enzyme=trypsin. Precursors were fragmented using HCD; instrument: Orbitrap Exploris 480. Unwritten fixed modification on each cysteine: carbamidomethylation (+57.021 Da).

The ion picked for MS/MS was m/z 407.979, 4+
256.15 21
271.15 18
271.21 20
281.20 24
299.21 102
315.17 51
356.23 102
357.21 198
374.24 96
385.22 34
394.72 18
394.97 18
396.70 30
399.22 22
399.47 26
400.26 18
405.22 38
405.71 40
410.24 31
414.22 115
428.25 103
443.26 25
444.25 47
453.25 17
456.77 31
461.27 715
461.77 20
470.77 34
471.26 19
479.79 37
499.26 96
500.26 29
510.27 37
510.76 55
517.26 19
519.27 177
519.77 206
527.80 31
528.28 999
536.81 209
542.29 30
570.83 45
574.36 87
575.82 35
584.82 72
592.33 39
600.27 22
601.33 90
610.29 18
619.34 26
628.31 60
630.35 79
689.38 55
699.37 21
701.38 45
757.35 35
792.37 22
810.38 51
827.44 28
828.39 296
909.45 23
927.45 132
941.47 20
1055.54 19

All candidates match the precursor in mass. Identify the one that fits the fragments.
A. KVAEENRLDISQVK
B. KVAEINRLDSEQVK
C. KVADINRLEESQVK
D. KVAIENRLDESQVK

KVAEENRLDISQVK, listed as A. Matched ions (b and y): 15 for A, 5 for B, 5 for C and 5 for D.

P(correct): 99%
Explained peaks: y3 +QVK (374.24), y4 +S (461.27), y5 +I (574.36), y6 +D (689.38), y8(2+) +RL (479.79), y9(2+) +N (536.81), y10(2+) +E (601.33), b3 +KVA (299.21), b4 +E (428.25), b7 +ENR (827.44), b7(2+) (414.22), b8(2+) +L (470.77), b9 +D (1055.54), b9(2+) (528.28), b10(2+) +I (584.82), y3-H2O (356.23), y3-NH3 (357.21), y4-H2O (443.26), y4-NH3 (444.25), y10-H2O(2+) (592.33), b3-H2O (281.20), b4-H2O (410.24), b7-H2O(2+) (405.22), b9-H2O(2+) (519.27), b9-NH3(2+) (519.77), b10-H2O(2+) (575.82), b11-H2O(2+) (619.34), a3 (271.21), a4 (400.26), NR internal (271.15), SQV internal (315.17), RLD internal (385.22), NRLD internal (499.26)